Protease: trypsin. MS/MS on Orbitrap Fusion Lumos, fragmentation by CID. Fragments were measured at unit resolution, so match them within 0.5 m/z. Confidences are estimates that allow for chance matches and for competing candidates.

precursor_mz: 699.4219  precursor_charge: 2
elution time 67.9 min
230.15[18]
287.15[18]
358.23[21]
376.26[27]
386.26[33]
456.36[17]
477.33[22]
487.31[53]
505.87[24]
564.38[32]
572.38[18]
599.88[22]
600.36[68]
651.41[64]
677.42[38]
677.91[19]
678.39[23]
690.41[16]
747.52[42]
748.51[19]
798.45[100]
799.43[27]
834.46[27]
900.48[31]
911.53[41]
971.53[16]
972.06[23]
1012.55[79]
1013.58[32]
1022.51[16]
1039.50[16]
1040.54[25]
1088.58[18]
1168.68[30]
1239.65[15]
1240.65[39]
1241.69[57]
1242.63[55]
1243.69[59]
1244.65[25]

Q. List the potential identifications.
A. (+229.16)-GVTLFSSTK(+229.16) (confidence 99%)

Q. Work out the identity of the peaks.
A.
- y1, 376.26
- y2, 477.33
- y3, 564.38
- y4, 651.41
- y5, 798.45
- y6, 911.53
- y6(2+), 456.36
- y7, 1012.55
- b1, 287.15
- b2, 386.26
- b3, 487.31
- b4, 600.36
- b5, 747.52
- b6, 834.46
- b8, 1022.51
- a4, 572.38
- a2 or y1-H2O, 358.23
- p-H2O(2+), 690.41
- b5 M+1, 748.51
- y5 M+1, 799.43
- y7 M+1, 1013.58

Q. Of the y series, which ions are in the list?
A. y1, y2, y3, y4, y5, y6 and y7.

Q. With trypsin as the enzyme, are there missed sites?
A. Missed sites: 0.

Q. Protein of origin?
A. Quinone oxidoreductase (CRYZ, Q08257, Homo sapiens), residues 268 to 276; number of other genes with the same peptide: 1.

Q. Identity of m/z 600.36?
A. The signal at m/z 600.36 corresponds to b4, namely the first 4 residues (GVTL), charge 1+.